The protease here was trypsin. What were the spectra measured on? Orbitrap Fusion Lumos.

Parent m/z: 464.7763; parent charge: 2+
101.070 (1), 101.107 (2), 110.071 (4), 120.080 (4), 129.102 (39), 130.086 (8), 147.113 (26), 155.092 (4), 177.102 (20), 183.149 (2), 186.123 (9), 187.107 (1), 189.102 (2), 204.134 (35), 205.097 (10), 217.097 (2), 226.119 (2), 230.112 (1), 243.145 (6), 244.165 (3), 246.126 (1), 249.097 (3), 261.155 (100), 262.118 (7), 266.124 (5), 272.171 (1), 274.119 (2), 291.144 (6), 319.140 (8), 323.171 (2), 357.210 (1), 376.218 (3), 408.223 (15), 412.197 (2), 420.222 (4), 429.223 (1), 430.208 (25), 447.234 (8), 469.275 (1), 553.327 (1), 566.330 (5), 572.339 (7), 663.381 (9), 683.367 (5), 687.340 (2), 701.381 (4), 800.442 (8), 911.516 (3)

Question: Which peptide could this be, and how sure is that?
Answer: KVEPVTQK - 99%

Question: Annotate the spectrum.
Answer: Imm-Q at 101.070, a1 at 101.107, y1-H2O at 129.102, y1-NH3 at 130.086, y1 at 147.113, b3 at 357.210, y3 at 376.218, y5 at 572.339, y6-H2O at 683.367, y6 at 701.381, y7 at 800.442

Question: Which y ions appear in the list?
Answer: y1, y3, y5, y6 and y7.